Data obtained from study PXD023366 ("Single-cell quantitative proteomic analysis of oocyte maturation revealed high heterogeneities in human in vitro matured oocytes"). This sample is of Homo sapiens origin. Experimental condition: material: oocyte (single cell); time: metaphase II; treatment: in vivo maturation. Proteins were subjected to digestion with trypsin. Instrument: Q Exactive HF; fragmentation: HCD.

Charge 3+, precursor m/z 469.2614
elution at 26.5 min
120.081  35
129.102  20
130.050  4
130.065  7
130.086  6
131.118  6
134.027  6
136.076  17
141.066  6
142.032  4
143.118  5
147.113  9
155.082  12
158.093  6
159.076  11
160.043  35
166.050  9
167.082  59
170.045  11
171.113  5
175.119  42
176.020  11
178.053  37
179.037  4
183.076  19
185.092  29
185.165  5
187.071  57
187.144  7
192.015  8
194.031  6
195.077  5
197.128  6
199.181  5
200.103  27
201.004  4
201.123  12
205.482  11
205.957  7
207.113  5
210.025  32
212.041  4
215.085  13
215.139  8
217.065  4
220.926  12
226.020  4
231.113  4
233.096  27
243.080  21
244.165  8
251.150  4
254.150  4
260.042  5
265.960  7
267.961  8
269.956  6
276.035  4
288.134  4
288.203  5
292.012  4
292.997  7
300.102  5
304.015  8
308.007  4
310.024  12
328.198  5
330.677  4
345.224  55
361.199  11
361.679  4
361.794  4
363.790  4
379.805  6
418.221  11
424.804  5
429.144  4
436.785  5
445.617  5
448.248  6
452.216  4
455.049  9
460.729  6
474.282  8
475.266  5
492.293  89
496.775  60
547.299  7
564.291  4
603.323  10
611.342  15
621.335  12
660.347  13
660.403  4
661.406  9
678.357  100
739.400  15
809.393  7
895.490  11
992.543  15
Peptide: AQITPGVQHLWR 99%
Modifications: none
Molecular formula: C64H100N20O16
Monoisotopic mass: 1404.7626 Da
Share of listed intensity explained: 18%
Bonds covered: 9 of 11
Protein's organism: Homo sapiens
Observed mass: 1404.762 Da
Termini: one end was not made by the enzyme
Order not fixed by the main ion series: A1-Q2, G6-V7
Peak identities:
158.093 → y1-NH3
175.119 → y1
183.076 → b2-NH3
200.103 → b2
361.199 → y2
448.248 → y7++
474.282 → y3
496.775 → y8++
547.299 → y9++
611.342 → y4
739.400 → y5
895.490 → y7
992.543 → y8